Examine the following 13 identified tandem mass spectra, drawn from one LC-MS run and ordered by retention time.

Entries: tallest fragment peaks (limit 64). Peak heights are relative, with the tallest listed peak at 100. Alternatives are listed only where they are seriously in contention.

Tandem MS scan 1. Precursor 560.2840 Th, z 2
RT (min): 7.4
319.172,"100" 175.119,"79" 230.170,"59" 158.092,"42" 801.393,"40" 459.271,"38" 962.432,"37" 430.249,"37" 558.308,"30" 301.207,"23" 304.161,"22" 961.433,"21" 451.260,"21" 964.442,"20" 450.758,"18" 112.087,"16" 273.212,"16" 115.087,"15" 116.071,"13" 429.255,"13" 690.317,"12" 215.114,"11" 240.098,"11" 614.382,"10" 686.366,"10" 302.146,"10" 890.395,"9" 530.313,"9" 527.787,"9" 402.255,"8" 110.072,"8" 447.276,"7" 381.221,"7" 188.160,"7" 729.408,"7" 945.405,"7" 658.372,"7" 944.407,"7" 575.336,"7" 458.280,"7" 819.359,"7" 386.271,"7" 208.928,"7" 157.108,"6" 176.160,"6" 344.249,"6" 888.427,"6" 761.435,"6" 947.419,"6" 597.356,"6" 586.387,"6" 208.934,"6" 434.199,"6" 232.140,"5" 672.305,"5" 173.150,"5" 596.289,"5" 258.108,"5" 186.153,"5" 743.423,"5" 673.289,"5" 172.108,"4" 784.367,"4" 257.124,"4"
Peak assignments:
175.12 y1
232.14 y2
319.17 y3
434.20 y4
690.32 y6
819.36 y7
301.21 b1
430.25 b2
558.31 b3
686.37 b4
801.39 b5
888.43 b6
157.11 y1-H2O
158.09 y1-NH3
215.11 y2-NH3
302.15 y3-NH3
672.31 y6-H2O
673.29 y6-NH3
784.37 b5-NH3
273.21 a1
402.26 a2
530.31 a3
658.37 a4
240.10 internal EQ-H2O
257.12 internal QQ
258.11 internal EQ
112.09 immonium R-NH3
230.17 tag ion
Putative IDs: {"(tmt)-AEQQDSGR": "99%"}

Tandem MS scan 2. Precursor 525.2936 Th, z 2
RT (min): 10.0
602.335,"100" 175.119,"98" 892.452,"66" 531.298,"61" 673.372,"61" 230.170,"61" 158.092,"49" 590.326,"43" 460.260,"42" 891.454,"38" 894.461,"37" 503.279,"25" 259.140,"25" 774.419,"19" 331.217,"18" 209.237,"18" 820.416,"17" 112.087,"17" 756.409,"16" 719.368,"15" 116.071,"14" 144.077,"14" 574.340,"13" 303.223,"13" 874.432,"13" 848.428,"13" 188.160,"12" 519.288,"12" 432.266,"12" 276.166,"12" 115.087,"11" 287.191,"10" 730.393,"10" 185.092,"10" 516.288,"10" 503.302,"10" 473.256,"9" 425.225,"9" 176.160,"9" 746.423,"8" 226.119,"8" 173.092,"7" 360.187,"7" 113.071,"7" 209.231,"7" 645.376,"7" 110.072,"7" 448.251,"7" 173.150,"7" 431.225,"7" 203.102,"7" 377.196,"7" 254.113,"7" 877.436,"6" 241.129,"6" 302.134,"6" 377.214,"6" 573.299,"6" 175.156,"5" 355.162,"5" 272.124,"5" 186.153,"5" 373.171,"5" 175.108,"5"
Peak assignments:
175.12 y1
276.17 y2
377.21 y3
448.25 y4
519.29 y5
590.33 y6
719.37 y7
360.19 y7(2+)
331.22 b1
460.26 b2
531.30 b3
602.34 b4
673.37 b5
774.42 b6
158.09 y1-NH3
259.14 y2-NH3
431.23 y4-NH3
573.30 y6-NH3
756.41 b6-H2O
303.22 a1
432.27 a2
503.30 a3
574.34 a4
645.38 a5
746.42 a6
516.29 precursor-H2O(2+)
173.09 internal AT
175.11 internal TT-CO
185.09 internal TT-H2O
203.10 internal TT
254.11 internal EAA-H2O
272.12 internal EAA
112.09 immonium R-NH3
230.17 tag ion
Putative IDs: {"(tmt)-TEAAATTR": "99%"}

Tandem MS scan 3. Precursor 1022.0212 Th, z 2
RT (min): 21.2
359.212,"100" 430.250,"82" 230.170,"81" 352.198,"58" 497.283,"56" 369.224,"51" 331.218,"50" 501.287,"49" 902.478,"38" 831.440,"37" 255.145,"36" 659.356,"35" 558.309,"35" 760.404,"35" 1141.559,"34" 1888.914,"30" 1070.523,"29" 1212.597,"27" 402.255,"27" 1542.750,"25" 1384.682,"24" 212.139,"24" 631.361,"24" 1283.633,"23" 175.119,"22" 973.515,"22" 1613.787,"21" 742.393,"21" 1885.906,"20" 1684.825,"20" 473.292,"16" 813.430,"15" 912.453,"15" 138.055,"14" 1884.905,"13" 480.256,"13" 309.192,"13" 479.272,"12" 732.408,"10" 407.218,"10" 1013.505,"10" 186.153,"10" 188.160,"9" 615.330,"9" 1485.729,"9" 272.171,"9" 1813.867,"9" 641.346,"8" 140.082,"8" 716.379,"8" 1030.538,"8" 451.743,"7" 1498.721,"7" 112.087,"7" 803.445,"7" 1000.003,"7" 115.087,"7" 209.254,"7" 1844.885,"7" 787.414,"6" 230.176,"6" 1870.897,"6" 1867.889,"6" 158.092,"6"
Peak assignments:
175.12 y1
272.17 y2
369.22 y3
497.28 y4
912.45 y9
1013.51 y10
1070.52 y11
1141.56 y12
1212.60 y13
1283.63 y14
1384.68 y15
1485.73 y16
1542.75 y17
1613.79 y18
1684.83 y19
359.21 b1
430.25 b2
501.29 b3
558.31 b4
659.36 b5
760.40 b6
831.44 b7
902.48 b8
973.52 b9
1030.54 b10
158.09 y1-NH3
255.15 y2-NH3
352.20 y3-NH3
479.27 y4-H2O
480.26 y4-NH3
641.35 b5-H2O
742.39 b6-H2O
813.43 b7-H2O
331.22 a1
402.26 a2
473.29 a3
631.36 a5
732.41 a6
803.45 a7
112.09 immonium R-NH3
230.17 tag ion
Putative IDs: {"(tmt)-EAAGTTAAAGTGGATEQPPR": "99%"}

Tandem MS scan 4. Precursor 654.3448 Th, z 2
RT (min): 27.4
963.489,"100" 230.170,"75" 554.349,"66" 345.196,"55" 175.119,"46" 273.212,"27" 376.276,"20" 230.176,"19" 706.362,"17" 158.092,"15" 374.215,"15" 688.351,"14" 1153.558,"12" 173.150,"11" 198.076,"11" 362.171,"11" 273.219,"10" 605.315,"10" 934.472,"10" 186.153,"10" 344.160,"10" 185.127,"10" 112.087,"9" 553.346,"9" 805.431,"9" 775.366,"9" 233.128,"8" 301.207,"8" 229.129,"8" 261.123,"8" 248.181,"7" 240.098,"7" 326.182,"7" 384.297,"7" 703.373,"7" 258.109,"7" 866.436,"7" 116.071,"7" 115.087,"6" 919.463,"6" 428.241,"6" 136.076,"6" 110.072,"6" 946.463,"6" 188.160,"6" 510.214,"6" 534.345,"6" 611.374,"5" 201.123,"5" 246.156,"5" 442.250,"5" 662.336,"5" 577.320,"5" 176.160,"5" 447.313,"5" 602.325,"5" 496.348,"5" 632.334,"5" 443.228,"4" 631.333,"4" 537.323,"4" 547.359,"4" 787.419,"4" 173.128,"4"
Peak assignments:
175.12 y1
246.16 y2
374.22 y3
602.33 y5
703.37 y6
866.44 y7
963.49 y8
345.20 b1
442.25 b2
605.32 b3
706.36 b4
805.43 b5
934.47 b6
158.09 y1-NH3
229.13 y2-NH3
946.46 y8-NH3
688.35 b4-H2O
787.42 b5-H2O
577.32 a3
173.13 internal TV-CO
201.12 internal TV
233.13 internal PY-CO
240.10 internal EQ-H2O
258.11 internal EQ
261.12 internal PY
344.16 internal PYT-H2O
362.17 internal PYT
112.09 immonium R-NH3
136.08 immonium Y
230.17 tag ion
Putative IDs: {"(tmt)-DPYTVEQAR": "99%"}

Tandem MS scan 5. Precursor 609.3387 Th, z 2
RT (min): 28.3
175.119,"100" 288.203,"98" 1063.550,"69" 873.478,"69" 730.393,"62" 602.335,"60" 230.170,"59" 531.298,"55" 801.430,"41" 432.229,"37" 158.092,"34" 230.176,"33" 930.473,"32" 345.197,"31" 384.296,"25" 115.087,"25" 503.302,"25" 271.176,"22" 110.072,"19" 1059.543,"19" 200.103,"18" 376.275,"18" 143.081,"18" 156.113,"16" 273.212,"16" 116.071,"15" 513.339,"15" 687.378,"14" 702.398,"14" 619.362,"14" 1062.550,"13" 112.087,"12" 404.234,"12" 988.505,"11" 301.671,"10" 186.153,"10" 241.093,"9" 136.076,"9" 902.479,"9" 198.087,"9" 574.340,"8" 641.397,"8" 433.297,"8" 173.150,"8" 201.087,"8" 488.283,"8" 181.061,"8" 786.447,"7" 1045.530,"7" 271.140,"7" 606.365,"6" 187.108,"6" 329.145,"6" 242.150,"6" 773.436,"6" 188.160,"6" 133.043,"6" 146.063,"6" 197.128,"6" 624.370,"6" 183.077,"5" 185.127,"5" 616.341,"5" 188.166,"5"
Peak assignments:
175.12 y1
288.20 y2
488.28 y4
616.34 y5
687.38 y6
786.45 y7
873.48 y8
345.20 b1
432.23 b2
531.30 b3
602.34 b4
730.39 b5
801.43 b6
930.47 b7
158.09 y1-NH3
271.18 y2-NH3
404.23 a2
503.30 a3
574.34 a4
702.40 a5
773.44 a6
902.48 a7
183.08 internal AE-H2O
187.11 internal SV
200.10 internal AQ
201.09 internal AE
271.14 internal AQA
329.15 internal QAE
112.09 immonium R-NH3
230.17 tag ion
Putative IDs: {"(tmt)-DSVAQAELR": "99%"}

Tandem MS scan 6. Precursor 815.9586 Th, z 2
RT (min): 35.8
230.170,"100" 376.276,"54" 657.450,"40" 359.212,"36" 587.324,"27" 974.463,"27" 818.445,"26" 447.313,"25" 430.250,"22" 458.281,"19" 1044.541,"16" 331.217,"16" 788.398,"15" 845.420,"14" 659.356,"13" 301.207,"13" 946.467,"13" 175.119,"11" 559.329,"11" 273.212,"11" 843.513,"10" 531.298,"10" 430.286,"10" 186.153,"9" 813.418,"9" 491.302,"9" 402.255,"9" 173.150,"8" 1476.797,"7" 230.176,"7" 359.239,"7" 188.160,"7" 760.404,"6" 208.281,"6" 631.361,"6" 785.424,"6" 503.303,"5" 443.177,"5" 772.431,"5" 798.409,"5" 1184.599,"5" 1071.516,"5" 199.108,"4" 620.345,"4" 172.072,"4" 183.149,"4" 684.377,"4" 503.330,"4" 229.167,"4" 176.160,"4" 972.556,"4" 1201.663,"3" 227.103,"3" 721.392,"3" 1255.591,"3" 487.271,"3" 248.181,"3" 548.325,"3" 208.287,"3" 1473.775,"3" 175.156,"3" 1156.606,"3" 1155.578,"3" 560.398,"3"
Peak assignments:
376.28 y1
447.31 y2
560.40 y3
657.45 y4
843.51 y6
972.56 y7
1201.66 y9
301.21 b1
430.25 b2
531.30 b3
659.36 b4
788.40 b5
845.42 b6
974.46 b7
1071.52 b8
1184.60 b9
430.29 y2-NH3
273.21 a1
402.26 a2
503.30 a3
631.36 a4
760.40 a5
946.47 a7
1156.61 a9
199.11 internal EP-CO
227.10 internal EP
230.17 tag ion
Putative IDs: {"(tmt)-AETQEGEPIAK(tmt)": "99%"}
Probably mixed in: (tmt)-EVEPEPTEDK(tmt)/2 at m/z 815.93, with b2 458.28, y2 491.30, b3 587.32, y3 620.35, b4 684.38, y4 721.39, b5 813.42, y5 818.45, y7 1044.54, b9 1255.59

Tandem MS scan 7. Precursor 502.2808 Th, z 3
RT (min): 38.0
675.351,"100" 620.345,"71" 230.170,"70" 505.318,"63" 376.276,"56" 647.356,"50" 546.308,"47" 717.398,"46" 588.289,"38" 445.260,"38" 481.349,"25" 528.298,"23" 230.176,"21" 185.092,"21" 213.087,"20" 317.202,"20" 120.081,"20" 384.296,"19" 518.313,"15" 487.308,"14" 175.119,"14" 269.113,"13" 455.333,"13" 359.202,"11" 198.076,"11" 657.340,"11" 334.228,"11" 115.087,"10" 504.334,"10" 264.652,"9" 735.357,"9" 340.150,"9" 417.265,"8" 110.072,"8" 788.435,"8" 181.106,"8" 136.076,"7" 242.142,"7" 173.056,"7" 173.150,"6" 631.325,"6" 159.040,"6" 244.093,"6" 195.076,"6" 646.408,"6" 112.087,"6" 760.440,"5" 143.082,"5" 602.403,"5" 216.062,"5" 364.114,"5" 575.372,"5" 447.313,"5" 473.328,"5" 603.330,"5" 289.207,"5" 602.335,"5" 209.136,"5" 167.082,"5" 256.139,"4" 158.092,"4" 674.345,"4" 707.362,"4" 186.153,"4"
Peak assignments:
376.28 y1
505.32 y2
620.35 y3
717.40 y4
359.20 y4(2+)
317.20 b1
445.26 b2
546.31 b3
675.35 b4
788.44 b5
487.31 y2-H2O
602.34 y3-H2O
528.30 b3-H2O
657.34 b4-H2O
289.21 a1
417.27 a2
518.31 a3
647.36 a4
760.44 a5
185.09 internal PD-CO
213.09 internal PD
230.17 tag ion
Putative IDs: {"(tmt)-SQTELPDEK(tmt)": "99%"}

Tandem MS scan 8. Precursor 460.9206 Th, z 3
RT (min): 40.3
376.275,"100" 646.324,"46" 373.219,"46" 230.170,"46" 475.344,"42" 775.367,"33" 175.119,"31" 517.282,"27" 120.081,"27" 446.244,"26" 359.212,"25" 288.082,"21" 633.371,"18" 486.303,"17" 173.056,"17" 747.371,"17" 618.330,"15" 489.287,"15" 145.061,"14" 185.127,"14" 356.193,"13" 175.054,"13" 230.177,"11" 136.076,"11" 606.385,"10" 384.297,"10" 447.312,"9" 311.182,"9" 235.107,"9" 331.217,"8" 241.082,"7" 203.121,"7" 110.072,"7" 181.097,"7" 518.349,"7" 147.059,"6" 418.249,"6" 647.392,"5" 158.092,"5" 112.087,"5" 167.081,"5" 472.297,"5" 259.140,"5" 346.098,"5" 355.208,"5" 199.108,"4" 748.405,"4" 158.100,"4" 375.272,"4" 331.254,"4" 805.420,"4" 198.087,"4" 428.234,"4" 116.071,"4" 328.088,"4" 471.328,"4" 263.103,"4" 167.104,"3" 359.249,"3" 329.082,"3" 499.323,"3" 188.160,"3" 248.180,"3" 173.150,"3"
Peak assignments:
376.28 y1
475.34 y2
606.39 y3
359.21 b1
446.24 b2
517.28 b3
646.32 b4
775.37 b5
359.25 y1-NH3
428.23 b2-H2O
331.22 a1
418.25 a2
489.29 a3
618.33 a4
747.37 a5
230.17 tag ion
Putative IDs: {"(tmt)-ESAEEMVK(tmt)": "99%"}

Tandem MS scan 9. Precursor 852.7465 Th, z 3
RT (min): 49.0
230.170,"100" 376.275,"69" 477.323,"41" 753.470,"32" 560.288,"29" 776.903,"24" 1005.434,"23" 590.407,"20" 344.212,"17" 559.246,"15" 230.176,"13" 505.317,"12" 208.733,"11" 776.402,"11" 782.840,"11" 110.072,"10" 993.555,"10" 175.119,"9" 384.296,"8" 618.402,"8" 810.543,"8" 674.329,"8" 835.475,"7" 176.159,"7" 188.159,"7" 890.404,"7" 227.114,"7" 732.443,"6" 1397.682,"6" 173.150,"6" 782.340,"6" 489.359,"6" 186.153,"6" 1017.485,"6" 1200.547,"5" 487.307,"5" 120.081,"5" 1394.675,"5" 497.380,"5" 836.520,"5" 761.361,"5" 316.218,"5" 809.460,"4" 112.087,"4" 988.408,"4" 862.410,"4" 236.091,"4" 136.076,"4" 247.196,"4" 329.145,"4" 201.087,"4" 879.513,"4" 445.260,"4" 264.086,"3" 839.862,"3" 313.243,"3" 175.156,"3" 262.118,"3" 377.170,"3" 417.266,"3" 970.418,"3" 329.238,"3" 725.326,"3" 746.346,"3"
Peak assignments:
376.28 y1
505.32 y2
618.40 y3
732.44 y4
879.51 y5
993.56 y6
776.40 y11(2+)
344.21 b1
445.26 b2
560.29 b3
674.33 b4
761.36 b5
890.40 b6
1005.43 b7
782.34 b12(2+)
487.31 y2-H2O
988.41 b7-NH3
316.22 a1
417.27 a2
862.41 a6
112.09 immonium R-NH3
120.08 immonium F
230.17 tag ion
782.84 b12(2+) M+1
Putative IDs: {"(tmt)-NTDNSEDSRAEDNFNLEK(tmt)": "99%"}

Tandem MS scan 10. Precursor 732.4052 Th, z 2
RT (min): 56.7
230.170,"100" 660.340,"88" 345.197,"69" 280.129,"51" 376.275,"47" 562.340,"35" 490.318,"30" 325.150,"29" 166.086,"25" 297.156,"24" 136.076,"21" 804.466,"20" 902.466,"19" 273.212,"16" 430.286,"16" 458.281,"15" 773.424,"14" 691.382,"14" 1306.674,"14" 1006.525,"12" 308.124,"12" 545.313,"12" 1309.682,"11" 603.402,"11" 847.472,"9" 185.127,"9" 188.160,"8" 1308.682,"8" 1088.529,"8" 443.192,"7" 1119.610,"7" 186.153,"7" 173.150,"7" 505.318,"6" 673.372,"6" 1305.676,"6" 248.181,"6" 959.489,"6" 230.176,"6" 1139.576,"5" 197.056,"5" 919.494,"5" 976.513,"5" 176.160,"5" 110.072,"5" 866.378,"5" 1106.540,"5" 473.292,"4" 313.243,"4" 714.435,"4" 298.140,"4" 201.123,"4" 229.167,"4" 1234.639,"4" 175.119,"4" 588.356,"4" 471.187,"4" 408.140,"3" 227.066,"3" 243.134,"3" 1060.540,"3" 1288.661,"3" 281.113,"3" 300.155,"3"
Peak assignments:
376.28 y1
505.32 y2
562.34 y3
691.38 y4
804.47 y5
919.49 y6
1006.53 y7
1119.61 y8
345.20 b1
458.28 b2
545.31 b3
660.34 b4
773.42 b5
902.47 b6
959.49 b7
1088.53 b8
673.37 y4-H2O
430.29 a2
1060.54 a8
201.12 internal IS
243.13 internal IE
300.16 internal IEG
230.17 tag ion
Putative IDs: {"(tmt)-DISDIEGEK(tmt)": "99%"}

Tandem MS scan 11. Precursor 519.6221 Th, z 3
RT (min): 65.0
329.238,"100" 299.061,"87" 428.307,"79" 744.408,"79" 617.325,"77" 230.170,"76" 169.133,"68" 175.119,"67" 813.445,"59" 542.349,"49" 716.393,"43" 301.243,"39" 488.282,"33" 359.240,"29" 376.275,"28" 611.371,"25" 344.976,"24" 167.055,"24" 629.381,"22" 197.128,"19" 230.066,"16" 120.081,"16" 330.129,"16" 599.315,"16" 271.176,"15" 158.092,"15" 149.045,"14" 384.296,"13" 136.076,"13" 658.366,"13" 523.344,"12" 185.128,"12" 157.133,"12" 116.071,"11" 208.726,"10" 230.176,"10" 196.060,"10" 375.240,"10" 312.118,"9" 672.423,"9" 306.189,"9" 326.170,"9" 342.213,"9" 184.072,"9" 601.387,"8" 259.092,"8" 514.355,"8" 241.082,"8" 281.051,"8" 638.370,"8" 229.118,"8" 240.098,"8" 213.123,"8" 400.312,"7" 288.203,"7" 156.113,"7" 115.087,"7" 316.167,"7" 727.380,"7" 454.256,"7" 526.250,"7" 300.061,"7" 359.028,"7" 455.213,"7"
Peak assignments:
175.12 y1
288.20 y2
359.24 y3
488.28 y4
617.33 y5
716.39 y6
813.45 y7
329.24 b1
428.31 b2
542.35 b3
629.38 b4
744.41 b5
158.09 y1-NH3
271.18 y2-NH3
342.21 y3-NH3
599.32 y5-H2O
611.37 b4-H2O
727.38 b5-NH3
301.24 a1
400.31 a2
514.36 a3
601.39 a4
157.13 internal AI-CO
169.13 internal PV-CO
185.13 internal AI
197.13 internal PV
229.12 internal VE
241.08 internal EE-H2O
259.09 internal EE
312.12 internal EEA-H2O
326.17 internal PVE
330.13 internal EEA
455.21 internal PVEE
526.25 internal PVEEA
230.17 tag ion
Putative IDs: {"(tmt)-VVNSDPVEEAIR": "99%"}

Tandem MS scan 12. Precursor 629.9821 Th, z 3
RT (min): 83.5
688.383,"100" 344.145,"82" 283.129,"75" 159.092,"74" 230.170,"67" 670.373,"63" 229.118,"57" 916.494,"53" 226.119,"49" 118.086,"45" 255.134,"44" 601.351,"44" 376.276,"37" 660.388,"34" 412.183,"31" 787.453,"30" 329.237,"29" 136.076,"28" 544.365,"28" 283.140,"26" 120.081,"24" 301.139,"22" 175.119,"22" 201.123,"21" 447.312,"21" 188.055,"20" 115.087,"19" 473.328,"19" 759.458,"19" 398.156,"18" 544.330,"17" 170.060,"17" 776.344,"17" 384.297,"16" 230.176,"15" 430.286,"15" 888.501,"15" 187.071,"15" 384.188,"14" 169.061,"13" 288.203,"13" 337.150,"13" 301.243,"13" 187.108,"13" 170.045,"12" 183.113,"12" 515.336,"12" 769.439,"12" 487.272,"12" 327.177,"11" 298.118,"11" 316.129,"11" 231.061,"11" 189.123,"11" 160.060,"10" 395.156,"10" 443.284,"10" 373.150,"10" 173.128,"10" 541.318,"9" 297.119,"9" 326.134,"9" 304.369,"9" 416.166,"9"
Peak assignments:
118.09 y1
189.12 y2
329.24 b1
430.29 b2
544.33 b3
601.35 b4
688.38 b5
787.45 b6
916.49 b7
670.37 b5-H2O
769.44 b6-H2O
301.24 a1
660.39 a5
759.46 a6
888.50 a7
283.14 internal PQG
373.15 internal GEW
412.18 internal EPQG
159.09 immonium W
230.17 tag ion
Putative IDs: {"(tmt)-VTNGSVEPQGEWEGAV": "99%"}

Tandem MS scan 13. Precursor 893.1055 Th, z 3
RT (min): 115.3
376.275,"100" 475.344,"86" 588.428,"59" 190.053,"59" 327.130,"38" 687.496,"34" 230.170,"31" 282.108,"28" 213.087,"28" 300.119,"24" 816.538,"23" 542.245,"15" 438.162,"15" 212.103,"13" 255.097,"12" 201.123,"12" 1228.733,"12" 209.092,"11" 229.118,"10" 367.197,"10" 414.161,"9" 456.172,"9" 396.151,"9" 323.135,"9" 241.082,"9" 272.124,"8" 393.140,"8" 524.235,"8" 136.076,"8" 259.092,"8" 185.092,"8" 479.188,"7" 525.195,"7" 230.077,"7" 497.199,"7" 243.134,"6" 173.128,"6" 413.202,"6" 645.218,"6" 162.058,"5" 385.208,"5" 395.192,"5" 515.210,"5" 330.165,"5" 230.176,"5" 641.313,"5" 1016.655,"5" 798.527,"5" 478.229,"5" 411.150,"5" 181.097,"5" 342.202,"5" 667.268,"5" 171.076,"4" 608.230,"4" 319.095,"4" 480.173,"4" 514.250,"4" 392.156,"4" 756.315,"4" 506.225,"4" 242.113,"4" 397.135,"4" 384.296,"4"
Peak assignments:
376.28 y1
475.34 y2
588.43 y3
687.50 y4
816.54 y5
1016.66 y7
1228.73 y9
190.05 b1
319.10 b2
645.22 b5
798.53 y5-H2O
255.10 b2-CH4SO
162.06 a1
173.13 internal SL-CO
185.09 internal PD-CO
201.12 internal SL
212.10 internal PN
213.09 internal PD
229.12 internal VE
230.08 internal ND
241.08 internal EE-H2O
243.13 internal LE
259.09 internal EE
282.11 internal PDS-H2O
300.12 internal PDS
327.13 internal PND
330.17 internal SLE
342.20 internal LEV
413.20 internal PDSL
414.16 internal PNDS
456.17 internal EPND
515.21 internal PNDST
542.25 internal PDSLE
641.31 internal PDSLEV
230.17 tag ion
Putative IDs: {"(ac)-M(ox)EPNDSTSTAVEEPDSLEVLVK(tmt)": "90%"}

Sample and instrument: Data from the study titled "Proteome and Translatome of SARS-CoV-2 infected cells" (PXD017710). Taxon: Homo sapiens. Sample details: run type: fraction series; material: cells; fraction: 1. Digestion of the proteins employed trypsin. MS/MS on Q Exactive HF, fragmentation by HCD.